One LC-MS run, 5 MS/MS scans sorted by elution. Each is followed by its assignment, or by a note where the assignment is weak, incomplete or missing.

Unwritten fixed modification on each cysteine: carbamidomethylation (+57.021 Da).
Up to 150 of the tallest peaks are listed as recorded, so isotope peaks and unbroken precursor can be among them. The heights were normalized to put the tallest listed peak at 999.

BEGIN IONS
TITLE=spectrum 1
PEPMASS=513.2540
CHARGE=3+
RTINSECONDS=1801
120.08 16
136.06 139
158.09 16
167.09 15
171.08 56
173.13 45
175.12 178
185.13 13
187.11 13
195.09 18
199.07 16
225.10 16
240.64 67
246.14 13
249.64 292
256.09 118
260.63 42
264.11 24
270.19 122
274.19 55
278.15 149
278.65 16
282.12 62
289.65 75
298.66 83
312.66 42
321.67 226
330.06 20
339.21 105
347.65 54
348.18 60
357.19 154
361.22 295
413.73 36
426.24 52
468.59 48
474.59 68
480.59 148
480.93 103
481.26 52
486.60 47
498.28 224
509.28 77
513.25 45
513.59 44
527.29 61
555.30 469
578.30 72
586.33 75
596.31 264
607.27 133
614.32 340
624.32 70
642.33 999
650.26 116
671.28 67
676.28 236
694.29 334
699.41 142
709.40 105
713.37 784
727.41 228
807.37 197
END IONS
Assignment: RLS[Phospho]STSLASGHSVR
Confidence: 55%
Next best: RLSS[Phospho]TSLASGHSVR (30%); RLSST[Phospho]SLASGHSVR (5%)
The peaks do not settle the modification site.
Assigned peaks (best match): 175.12 -> y1, 274.19 -> y2, 361.22 -> y3, 498.28 -> y4, 249.64 -> y4++, 555.30 -> y5, 278.15 -> y5++, 642.33 -> y6, 321.67 -> y6++, 713.37 -> y7, 357.19 -> y7++, 413.73 -> y8++, 270.19 -> b2, 158.09 -> y1-NH3, 240.64 -> y4-H2O++, 624.32 -> y6-H2O, 312.66 -> y6-H2O++, 348.18 -> y7-H2O++, 339.21 -> b3-H3PO4, 426.24 -> b4-H3PO4, 527.29 -> b5-H3PO4, 614.32 -> b6-H3PO4, 694.29 -> b6-H2O, 347.65 -> b6-H2O++, 727.41 -> b7-H3PO4, 807.37 -> b7-H2O, 480.59 -> precursor-H3PO4+++, 513.25 -> precursor+++, 167.09 -> internal GH-CO, 185.13 -> internal LA, 187.11 -> internal SV, 195.09 -> internal GH, 225.10 -> internal HS, 264.11 -> internal SGH-H2O, 282.12 -> internal SGH, 278.65 -> y5++ isotope, 480.93 -> precursor-H3PO4+++ isotope, 481.26 -> precursor-H3PO4+++ 2nd isotope, 513.59 -> precursor+++ isotope

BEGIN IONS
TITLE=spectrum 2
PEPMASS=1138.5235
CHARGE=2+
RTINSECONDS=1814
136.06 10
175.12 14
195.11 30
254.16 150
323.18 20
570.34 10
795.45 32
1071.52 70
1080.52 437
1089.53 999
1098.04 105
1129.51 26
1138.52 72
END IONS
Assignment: RPSQEQSASASS[Phospho]GQPQAPLNR
Confidence: 45%
Next best: RPS[Phospho]QEQSASASSGQPQAPLNR (25%); RPSQEQSAS[Phospho]ASSGQPQAPLNR (5%); RPSQEQSASAS[Phospho]SGQPQAPLNR (5%)
The peaks do not settle the modification site.
Assigned peaks (best match): 175.12 -> y1, 570.34 -> y5, 795.45 -> y7, 254.16 -> b2, 1129.51 -> b11, 323.18 -> b3-H2O, 1089.53 -> precursor-H3PO4++, 1138.52 -> precursor++

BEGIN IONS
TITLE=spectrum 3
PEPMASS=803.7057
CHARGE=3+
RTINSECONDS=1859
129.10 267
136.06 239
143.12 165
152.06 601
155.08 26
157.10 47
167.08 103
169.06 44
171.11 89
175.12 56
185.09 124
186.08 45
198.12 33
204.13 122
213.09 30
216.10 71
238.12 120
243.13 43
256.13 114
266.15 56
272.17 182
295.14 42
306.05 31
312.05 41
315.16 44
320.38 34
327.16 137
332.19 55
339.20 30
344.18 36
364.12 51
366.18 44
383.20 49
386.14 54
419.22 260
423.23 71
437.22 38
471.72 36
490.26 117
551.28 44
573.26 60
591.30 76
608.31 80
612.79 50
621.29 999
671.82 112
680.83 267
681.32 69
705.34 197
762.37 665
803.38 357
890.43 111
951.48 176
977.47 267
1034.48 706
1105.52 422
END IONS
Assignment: GQKS[Phospho]PGALETPSAAGSQGNTASQGK
Confidence: 85%
Next best: GQKSPGALET[Phospho]PSAAGSQGNTASQGK (10%)
The peaks do not settle the modification site.
Bonds covered: 13 of 24; Residues the ladder does not order: G1-Q2, K3-T10, P11-A13, G24-K25
Assigned peaks (best match): 204.13 -> y2, 332.19 -> y3, 419.22 -> y4, 490.26 -> y5, 591.30 -> y6, 705.34 -> y7, 762.37 -> y8, 890.43 -> y9, 977.47 -> y10, 1034.48 -> y11, 1105.52 -> y12, 680.83 -> y15++, 186.08 -> b2, 129.10 -> y1-H2O, 315.16 -> y3-NH3, 671.82 -> y15-H2O++, 169.06 -> b2-NH3, 383.20 -> b4-H3PO4, 608.31 -> b7-H3PO4, 951.48 -> b10-H3PO4, 155.08 -> internal PG, 157.10 -> internal PS-CO, 167.08 -> internal PS-H2O, 185.09 -> internal PS, 216.10 -> internal SQ, 238.12 -> internal PSA-H2O, 243.13 -> internal LE, 256.13 -> internal PSA, 327.16 -> internal PSAA, 344.18 -> internal LET, 681.32 -> y15++ isotope

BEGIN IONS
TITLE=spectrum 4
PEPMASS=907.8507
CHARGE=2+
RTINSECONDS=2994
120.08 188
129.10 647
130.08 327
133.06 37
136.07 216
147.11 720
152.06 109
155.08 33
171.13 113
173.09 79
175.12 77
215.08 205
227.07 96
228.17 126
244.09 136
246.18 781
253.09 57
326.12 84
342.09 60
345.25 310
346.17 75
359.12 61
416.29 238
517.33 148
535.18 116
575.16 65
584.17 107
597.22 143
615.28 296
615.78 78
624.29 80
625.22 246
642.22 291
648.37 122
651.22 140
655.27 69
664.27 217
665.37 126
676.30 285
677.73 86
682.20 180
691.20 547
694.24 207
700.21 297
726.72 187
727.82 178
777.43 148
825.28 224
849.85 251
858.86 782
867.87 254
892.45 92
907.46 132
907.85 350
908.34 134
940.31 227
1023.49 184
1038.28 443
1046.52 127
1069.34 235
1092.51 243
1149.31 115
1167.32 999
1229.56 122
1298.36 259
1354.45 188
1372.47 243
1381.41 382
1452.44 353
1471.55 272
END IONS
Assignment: [Acetyl]-SDQDHS[Phospho]MDEMTAVVK
Confidence: 99%
Next best: none close
Bonds covered: 11 of 14; Residues the ladder does not order: S1-D4
Assigned peaks: 147.11 -> y1, 246.18 -> y2, 345.25 -> y3, 416.29 -> y4, 517.33 -> y5, 648.37 -> y6, 892.45 -> y8, 1023.49 -> y9, 664.27 -> y11++, 625.22 -> b5, 1038.28 -> b8, 1167.32 -> b9, 584.17 -> b9++, 1298.36 -> b10, 700.21 -> b11++, 129.10 -> y1-H2O, 130.08 -> y1-NH3, 228.17 -> y2-H2O, 1092.51 -> y10-H3PO4, 1229.56 -> y11-H3PO4, 615.28 -> y11-H3PO4++, 655.27 -> y11-H2O++, 227.07 -> b2-H2O, 694.24 -> b6-H3PO4, 825.28 -> b7-H3PO4, 940.31 -> b8-H3PO4, 1069.34 -> b9-H3PO4, 1149.31 -> b9-H2O, 535.18 -> b9-H3PO4++, 575.16 -> b9-H2O++, 1381.41 -> b11-H2O, 651.22 -> b11-H3PO4++, 691.20 -> b11-H2O++, 1372.47 -> b12-H3PO4, 1452.44 -> b12-H2O, 726.72 -> b12-H2O++, 1471.55 -> b13-H3PO4, 597.22 -> a5, 858.86 -> precursor-H3PO4++, 907.85 -> precursor++, 155.08 -> internal TA-H2O, 173.09 -> internal TA, 244.09 -> internal DQ, 253.09 -> internal DH, 359.12 -> internal DQD, 615.78 -> y11-H3PO4++ isotope

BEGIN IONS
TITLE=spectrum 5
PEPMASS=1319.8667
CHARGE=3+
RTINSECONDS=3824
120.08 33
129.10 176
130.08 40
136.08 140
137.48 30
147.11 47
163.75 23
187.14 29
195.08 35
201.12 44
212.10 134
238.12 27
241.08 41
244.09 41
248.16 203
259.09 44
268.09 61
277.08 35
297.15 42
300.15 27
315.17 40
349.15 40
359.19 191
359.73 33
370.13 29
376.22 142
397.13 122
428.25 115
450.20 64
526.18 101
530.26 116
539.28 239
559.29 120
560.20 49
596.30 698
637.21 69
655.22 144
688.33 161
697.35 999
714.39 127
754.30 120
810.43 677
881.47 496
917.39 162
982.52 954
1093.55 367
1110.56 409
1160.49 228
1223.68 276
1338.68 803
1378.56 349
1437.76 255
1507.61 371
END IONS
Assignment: KGELMENDQDAM[Oxidation]EYS[Phospho]S[Phospho]EEEEVDLQTALTGYQTK
Confidence: 70%
Next best: KGELMENDQDAM[Oxidation]EY[Phospho]SS[Phospho]EEEEVDLQTALTGYQTK (15%); KGELMENDQDAM[Oxidation]EY[Phospho]S[Phospho]SEEEEVDLQTALTGYQTK (10%)
The peaks do not settle the modification site.
Assigned peaks (best match): 147.11 -> y1, 248.16 -> y2, 376.22 -> y3, 539.28 -> y4, 596.30 -> y5, 697.35 -> y6, 810.43 -> y7, 881.47 -> y8, 982.52 -> y9, 1110.56 -> y10, 1223.68 -> y11, 1338.68 -> y12, 1437.76 -> y13, 315.17 -> b3, 428.25 -> b4, 559.29 -> b5, 688.33 -> b6, 1160.49 -> b10, 1378.56 -> b12, 1507.61 -> b13, 754.30 -> b13++, 129.10 -> y1-H2O, 130.08 -> y1-NH3, 359.19 -> y3-NH3, 1093.55 -> y10-NH3, 297.15 -> b3-H2O, 450.20 -> b8-H2O++, 241.08 -> internal EE-H2O, 244.09 -> internal EN, 259.09 -> internal EE, 277.08 -> internal M[Oxidation]E, 300.15 -> internal GEL, 349.15 -> internal GYQ, 136.08 -> imm(Y)

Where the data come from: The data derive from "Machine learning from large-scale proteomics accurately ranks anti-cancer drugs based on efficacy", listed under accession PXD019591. The analysed material came from Homo sapiens. Proteomic and phosphoproteomic profiling of a panel of AML, esophageal and hepatocellular carcinoma cell lines, each grown in three independent cultures, to train a machine learning model that ranks anti-cancer drugs by efficacy. Runs are basal profiles without drug treatment. Conditions of this sample: material: cancer cell line. The digest was prepared with trypsin. Instrument used: Q Exactive Plus.